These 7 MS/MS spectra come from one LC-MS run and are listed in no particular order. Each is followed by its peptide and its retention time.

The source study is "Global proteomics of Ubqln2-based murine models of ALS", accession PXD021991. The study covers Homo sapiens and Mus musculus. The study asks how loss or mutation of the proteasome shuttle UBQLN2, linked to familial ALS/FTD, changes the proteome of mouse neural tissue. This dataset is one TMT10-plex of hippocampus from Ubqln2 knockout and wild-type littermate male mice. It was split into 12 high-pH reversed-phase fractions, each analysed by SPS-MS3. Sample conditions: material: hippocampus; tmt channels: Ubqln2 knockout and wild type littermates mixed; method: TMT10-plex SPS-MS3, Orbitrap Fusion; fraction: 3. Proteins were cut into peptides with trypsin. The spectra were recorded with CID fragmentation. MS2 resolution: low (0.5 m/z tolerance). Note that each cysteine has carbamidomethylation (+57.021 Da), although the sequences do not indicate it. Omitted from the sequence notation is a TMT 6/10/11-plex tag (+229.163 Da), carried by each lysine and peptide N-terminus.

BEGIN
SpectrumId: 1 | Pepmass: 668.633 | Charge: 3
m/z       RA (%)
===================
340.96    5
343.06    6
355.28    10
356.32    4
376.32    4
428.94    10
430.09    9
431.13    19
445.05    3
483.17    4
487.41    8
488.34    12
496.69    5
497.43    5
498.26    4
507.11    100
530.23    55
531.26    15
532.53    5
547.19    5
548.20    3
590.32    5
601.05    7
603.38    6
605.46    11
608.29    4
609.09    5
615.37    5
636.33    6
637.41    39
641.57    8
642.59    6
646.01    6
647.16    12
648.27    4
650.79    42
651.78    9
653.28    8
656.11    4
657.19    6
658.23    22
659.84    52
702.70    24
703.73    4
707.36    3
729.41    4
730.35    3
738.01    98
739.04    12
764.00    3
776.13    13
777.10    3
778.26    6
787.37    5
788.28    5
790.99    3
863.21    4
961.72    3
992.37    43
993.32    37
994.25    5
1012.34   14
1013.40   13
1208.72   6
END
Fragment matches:
| m/z | ion |
|---|---|
| 530.23 | y4 |
| 658.23 | y6 +GA |
| 787.37 | y7 +E |
| 1012.34 | y9 +PQ |
| 507.11 | y9++ |
| 647.16 | b4 |
| 776.13 | b5 +E |
| 863.21 | b6 +S |
| 992.37 | b7 +E |
| 702.70 | b11++ |
| 738.01 | b12++ +A |
| 531.26 | y4 isotope |
| 648.27 | b4 isotope |
| 777.10 | b5 isotope |
Match: EACGESEPQEGAPEER
ID confidence: 99%
Could also be: none
Eluted at 18.1 min

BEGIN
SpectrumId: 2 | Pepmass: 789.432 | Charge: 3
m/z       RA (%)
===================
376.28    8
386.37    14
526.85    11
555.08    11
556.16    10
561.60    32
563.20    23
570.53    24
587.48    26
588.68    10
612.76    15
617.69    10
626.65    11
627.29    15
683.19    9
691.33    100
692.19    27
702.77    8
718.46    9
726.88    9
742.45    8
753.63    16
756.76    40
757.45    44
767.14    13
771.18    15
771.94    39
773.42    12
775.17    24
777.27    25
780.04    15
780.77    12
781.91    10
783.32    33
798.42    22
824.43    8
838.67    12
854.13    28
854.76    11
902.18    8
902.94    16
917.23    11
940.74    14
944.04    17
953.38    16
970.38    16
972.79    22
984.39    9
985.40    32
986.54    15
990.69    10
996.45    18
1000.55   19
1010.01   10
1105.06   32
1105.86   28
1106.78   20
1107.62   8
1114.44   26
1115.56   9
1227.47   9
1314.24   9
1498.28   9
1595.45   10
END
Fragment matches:
| m/z | ion |
|---|---|
| 563.20 | y5 |
| 691.33 | y6 +Q |
| 985.40 | y8 +MY |
| 1114.44 | y9 +E |
| 1227.47 | y10 +L |
| 798.42 | y14++ |
| 587.48 | b1 +K |
| 386.37 | b3++ +PS |
| 526.85 | b6++ +PPS |
| 570.53 | b7++ +S |
| 627.29 | b8++ +L |
| 756.76 | b10++ +EM |
| 838.67 | b11++ +Y |
| 902.94 | b12++ +Q |
| 1010.01 | b14++ +TL |
| 944.04 | b13-H2O++ |
| 1000.55 | b14-H2O++ |
| 783.32 | parent-H2O+++ |
| 692.19 | y6 isotope |
| 986.54 | y8 isotope |
| 1115.56 | y9 isotope |
Match: KPSPPSSLEMYQTLSSR
ID confidence: 99%
Could also be: none
Eluted at 111.8 min

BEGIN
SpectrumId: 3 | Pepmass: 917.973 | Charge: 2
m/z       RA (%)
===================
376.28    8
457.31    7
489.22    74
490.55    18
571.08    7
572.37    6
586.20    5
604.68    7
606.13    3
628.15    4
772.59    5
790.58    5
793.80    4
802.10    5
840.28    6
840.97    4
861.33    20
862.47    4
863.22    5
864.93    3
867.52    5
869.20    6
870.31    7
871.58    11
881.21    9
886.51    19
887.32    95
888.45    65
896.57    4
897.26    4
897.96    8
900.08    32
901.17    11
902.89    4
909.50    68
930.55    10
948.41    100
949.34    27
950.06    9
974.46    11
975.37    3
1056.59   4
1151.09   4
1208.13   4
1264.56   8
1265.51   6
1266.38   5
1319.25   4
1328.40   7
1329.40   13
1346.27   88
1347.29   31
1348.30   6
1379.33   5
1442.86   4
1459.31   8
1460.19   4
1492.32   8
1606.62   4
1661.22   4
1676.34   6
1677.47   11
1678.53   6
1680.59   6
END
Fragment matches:
| m/z | ion |
|---|---|
| 376.28 | y1 +K |
| 489.22 | y2 +L |
| 861.33 | y5 +PCD |
| 948.41 | y6 +S |
| 1264.56 | y10 |
| 1492.32 | y12 +NN |
| 457.31 | b2 +LN |
| 571.08 | b3 +N |
| 628.15 | b4 +G |
| 887.32 | b7 +GSD |
| 974.46 | b8 +S |
| 1346.27 | b11 +PCD |
| 586.20 | y3-H2O |
| 930.55 | y6-H2O |
| 869.20 | b7-H2O |
| 870.31 | b7-NH3 |
| 1328.40 | b11-H2O |
| 1329.40 | b11-NH3 |
| 862.47 | y5 isotope |
| 888.45 | b7 isotope |
| 949.34 | y6 isotope |
| 975.37 | b8 isotope |
| 1265.51 | y10 isotope |
| 1347.29 | b11 isotope |
Match: LNNGGSDSPCDLK
ID confidence: 99%
Could also be: none
Eluted at 68.4 min

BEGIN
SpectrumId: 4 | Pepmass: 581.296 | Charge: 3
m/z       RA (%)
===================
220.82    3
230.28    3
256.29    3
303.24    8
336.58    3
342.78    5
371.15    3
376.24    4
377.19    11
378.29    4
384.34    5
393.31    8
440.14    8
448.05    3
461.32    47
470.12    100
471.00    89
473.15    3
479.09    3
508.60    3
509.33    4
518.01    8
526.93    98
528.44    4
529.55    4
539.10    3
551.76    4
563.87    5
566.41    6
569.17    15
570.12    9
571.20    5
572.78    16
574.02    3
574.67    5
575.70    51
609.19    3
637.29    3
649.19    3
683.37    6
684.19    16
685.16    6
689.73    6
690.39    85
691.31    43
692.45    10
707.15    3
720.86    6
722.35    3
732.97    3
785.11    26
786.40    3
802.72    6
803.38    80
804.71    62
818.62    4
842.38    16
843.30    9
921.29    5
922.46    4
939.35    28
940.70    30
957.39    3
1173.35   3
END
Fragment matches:
| m/z | ion |
|---|---|
| 303.24 | y2 +QR |
| 440.14 | y3 +H |
| 569.17 | y4 +E |
| 684.19 | y5 +D |
| 342.78 | y5++ |
| 393.31 | y6++ +T |
| 842.38 | y7 +G |
| 939.35 | y8 +P |
| 470.12 | y8++ |
| 526.93 | y9++ +L |
| 683.37 | y12++ +PTD |
| 377.19 | b1 +F |
| 690.39 | b4 +PTD |
| 803.38 | b5 +L |
| 957.39 | b7 +PG |
| 461.32 | y8-H2O++ |
| 518.01 | y9-H2O++ or y9-NH3++ |
| 378.29 | b1 isotope |
| 685.16 | y5 isotope |
| 691.31 | b4 isotope |
| 843.30 | y7 isotope |
Match: FPTDLPGTDEHQR
ID confidence: 99%
Could also be: none
Eluted at 81.1 min

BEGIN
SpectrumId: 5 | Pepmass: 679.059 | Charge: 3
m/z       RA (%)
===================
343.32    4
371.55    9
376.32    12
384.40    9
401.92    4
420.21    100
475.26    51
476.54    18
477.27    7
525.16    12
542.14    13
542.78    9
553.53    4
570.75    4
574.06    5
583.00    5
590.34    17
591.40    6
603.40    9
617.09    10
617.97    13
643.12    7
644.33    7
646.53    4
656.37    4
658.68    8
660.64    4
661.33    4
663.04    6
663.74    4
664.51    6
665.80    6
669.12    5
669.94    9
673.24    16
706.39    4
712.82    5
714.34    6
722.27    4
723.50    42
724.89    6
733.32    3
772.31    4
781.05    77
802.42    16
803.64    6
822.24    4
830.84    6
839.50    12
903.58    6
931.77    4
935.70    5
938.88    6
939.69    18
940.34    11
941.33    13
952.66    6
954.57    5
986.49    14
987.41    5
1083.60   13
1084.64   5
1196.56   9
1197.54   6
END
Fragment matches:
| m/z | ion |
|---|---|
| 376.32 | y1 +K |
| 475.26 | y2 +V |
| 590.34 | y3 +D |
| 802.42 | y5 +PD |
| 986.49 | y7 +PS |
| 1083.60 | y8 +P |
| 542.14 | y8++ |
| 1196.56 | y9 +L |
| 656.37 | y10++ +D |
| 733.32 | y12++ +PG |
| 839.50 | b6 |
| 420.21 | b6++ |
| 952.66 | b7 +L |
| 525.16 | b8++ +P |
| 574.06 | b9++ +P |
| 665.80 | b11++ +SP |
| 723.50 | b12++ +D |
| 781.05 | b13++ +D |
| 706.39 | b5-H2O |
| 673.24 | parent-H2O+++ |
| 591.40 | y3 isotope |
| 987.41 | y7 isotope |
| 1084.64 | y8 isotope |
| 1197.54 | y9 isotope |
Match: ALRPGDLPPSPDDVK
ID confidence: 99%
Could also be: none
Eluted at 101.0 min

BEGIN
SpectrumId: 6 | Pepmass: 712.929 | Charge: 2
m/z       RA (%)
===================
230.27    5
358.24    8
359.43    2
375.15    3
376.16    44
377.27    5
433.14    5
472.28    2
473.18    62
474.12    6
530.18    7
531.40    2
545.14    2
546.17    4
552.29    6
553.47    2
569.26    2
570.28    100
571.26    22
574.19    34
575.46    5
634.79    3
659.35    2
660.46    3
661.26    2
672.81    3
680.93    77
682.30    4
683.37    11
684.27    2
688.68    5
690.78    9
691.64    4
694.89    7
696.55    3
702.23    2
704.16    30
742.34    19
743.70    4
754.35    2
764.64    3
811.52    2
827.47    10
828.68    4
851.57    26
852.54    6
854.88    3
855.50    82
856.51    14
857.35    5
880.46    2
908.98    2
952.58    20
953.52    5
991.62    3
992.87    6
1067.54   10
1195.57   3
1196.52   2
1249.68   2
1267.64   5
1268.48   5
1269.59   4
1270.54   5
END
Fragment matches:
| m/z | ion |
|---|---|
| 376.16 | y1 +K |
| 570.28 | y3 +PP |
| 683.37 | y4 +L |
| 851.57 | y6 +PA |
| 952.58 | y7 +T |
| 1067.54 | y8 +D |
| 574.19 | b3 +QDT |
| 742.34 | b5 +PA |
| 855.50 | b6 +L |
| 552.29 | y3-H2O |
| 546.17 | a3 |
| 827.47 | a6 |
| 358.24 | b1 or y1-H2O |
| 473.18 | b2 or y2 |
| 704.16 | parent-H2O++ |
| 377.27 | y1 isotope |
| 553.47 | y3-H2O isotope |
| 571.26 | y3 isotope |
| 684.27 | y4 isotope |
| 852.54 | y6 isotope |
| 856.51 | b6 isotope |
| 953.52 | y7 isotope |
Match: QDTPALPPK
ID confidence: 99%
Could also be: none
Eluted at 68.6 min

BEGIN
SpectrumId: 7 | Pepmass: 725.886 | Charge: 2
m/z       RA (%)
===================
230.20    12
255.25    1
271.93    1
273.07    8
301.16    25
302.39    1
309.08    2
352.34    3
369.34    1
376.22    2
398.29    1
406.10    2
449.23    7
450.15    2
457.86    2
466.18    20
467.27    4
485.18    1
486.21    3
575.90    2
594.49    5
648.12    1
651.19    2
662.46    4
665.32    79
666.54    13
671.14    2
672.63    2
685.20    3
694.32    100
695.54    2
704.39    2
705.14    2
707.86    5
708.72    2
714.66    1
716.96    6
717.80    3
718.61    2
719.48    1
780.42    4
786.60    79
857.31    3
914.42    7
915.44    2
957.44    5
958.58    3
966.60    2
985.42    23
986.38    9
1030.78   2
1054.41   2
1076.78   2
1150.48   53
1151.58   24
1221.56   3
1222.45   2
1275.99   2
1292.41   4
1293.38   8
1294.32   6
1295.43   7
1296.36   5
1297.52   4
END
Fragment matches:
| m/z | ion |
|---|---|
| 466.18 | y4 |
| 665.32 | y7 +AGA |
| 780.42 | y8 +D |
| 1150.48 | y11 +PSW |
| 301.16 | b1 +A |
| 857.31 | b6 |
| 914.42 | b7 +G |
| 985.42 | b8 +A |
| 449.23 | y4-NH3 |
| 273.07 | a1 |
| 957.44 | a8 |
| 1054.41 | a9 |
| 716.96 | parent-H2O++ |
| 450.15 | y4-NH3 isotope |
| 915.44 | b7 isotope |
| 986.38 | b8 isotope |
| 1151.58 | y11 isotope |
Match: APSWDAGAPPPR
ID confidence: 99%
Could also be: none
Eluted at 60.4 min